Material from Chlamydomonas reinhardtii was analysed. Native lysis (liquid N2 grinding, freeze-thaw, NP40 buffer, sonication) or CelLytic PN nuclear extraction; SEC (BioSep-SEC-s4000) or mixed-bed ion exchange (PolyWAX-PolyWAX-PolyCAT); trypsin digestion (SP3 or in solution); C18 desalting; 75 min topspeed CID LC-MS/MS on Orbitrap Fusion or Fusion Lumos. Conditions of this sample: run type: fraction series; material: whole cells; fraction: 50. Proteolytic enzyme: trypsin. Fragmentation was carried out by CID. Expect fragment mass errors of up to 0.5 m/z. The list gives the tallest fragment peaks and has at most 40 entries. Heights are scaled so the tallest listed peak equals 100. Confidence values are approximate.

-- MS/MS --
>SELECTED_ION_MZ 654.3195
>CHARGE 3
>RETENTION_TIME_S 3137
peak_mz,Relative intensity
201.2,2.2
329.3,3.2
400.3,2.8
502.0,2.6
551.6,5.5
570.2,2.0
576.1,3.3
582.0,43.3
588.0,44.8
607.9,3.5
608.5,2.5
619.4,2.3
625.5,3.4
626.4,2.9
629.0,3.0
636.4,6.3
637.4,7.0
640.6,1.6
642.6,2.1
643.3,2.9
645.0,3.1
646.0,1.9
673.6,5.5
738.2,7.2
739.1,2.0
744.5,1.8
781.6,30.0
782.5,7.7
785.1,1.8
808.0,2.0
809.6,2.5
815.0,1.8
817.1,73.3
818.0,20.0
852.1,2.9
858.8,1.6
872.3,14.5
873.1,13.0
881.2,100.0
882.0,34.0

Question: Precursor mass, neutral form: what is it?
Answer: 1959.937 Da [(m/z − 1.00728) × 3].

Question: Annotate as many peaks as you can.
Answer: 881.2: y_15^2; 817.1: y_14^2; 588.0: y_15^3; 781.6: y_13^2; 872.3: y_15-18^2 or y_15-17^2; 738.2: y_12^2; 673.6: y_11^2; 551.6: y_9^2; 607.9: y_10^2; 625.5: y_16^3; 329.3: b_3; 400.3: b_4; 502.0: y_8^2; 201.2: b_2

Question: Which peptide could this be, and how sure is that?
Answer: SLQASEMIVAEDIDHFR (almost certain, 99%)

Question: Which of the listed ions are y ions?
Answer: y8, y9, y10, y11, y12, y13, y14, y15 and y16.

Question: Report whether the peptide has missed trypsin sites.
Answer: Missed cleavages: none.